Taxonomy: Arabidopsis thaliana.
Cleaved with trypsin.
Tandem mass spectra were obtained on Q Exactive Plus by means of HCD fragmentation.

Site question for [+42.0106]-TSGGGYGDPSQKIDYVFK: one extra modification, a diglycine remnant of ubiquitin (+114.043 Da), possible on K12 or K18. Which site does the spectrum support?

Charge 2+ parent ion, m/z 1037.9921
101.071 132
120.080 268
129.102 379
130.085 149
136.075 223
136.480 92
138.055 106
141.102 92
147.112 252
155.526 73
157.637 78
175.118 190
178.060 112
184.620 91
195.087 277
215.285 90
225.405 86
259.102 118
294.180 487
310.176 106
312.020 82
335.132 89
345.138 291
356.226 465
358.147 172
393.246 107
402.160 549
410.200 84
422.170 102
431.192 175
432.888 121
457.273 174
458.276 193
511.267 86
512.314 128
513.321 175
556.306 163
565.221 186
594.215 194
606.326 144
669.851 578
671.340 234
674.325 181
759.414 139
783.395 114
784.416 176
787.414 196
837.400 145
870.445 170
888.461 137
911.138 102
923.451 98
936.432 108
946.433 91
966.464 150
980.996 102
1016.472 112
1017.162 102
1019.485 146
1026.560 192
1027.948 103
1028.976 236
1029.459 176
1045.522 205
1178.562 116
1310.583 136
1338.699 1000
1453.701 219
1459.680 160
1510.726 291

A modification at K12 accounts for y(1) at 147.112, y(2) at 294.180 and y(5) at 671.340, whereas one at K18 does not. The residue carrying it is K12: [+42.0106]-TSGGGYGDPSQK[+114.0429]IDYVFK.

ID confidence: very high, 99%
Peak annotations: immonium Q = 101.071, immonium F = 120.080, y(1)-H2O = 129.102, y(1)-NH3 = 130.085, immonium Y = 136.075, y(1) = 147.112, int SGGG = 259.102, y(2) = 294.180, int GGGY = 335.132, b(4) = 345.138, int K[+114.0429]I = 356.226, y(3) = 393.246, b(5) = 402.160, y(4) = 556.306, b(6) = 565.221, y(10) 2+ = 669.851, y(5) = 671.340, int PSQK[+114.0429]ID = 783.395, y(6) = 784.416, y(13) 2+ = 837.400, y(17) 2+ = 966.464, y(7) = 1026.560, parent-H2O 2+ = 1028.976, parent-NH3 2+ = 1029.459, y(10) = 1338.699, y(11) = 1453.701, y(12) = 1510.726